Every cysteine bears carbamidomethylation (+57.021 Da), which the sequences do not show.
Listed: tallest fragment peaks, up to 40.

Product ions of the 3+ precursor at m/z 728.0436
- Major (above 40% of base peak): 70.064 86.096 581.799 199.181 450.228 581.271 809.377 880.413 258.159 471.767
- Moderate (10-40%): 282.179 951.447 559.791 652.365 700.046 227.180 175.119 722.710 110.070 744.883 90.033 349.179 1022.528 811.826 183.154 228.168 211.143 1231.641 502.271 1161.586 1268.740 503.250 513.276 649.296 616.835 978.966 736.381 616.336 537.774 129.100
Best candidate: LLQADEHTLPIAADLMTSSR
Confidence in the match: 99%
Elemental formula: C93H156N26O32S; Monoisotopic mass: 2181.1100 Da; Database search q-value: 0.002; Precursor neutral mass: 2181.109 Da; Order taken from the database: Q3-L9
Fragment ions: 175.119 [y1]; 349.179 [y3]; 450.228 [y4]; 581.271 [y5]; 809.377 [y7]; 880.413 [y8]; 951.447 [y9]; 1161.586 [y11]; 227.180 [b2]; 559.791 [b10++]; 1231.641 [b11]; 616.336 [b11++]; 744.883 [b14++]; 502.271 [b9-H2O++]; 736.381 [b14-NH3++]; 199.181 [a2]; 211.143 [int LP]; 282.179 [int PIA]; 70.064 [imm P]; 86.096 [imm L/I]; 110.070 [imm H]; 616.835 [b11++ isotope]

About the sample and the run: The digest was prepared with trypsin. How were the ions fragmented? By CID.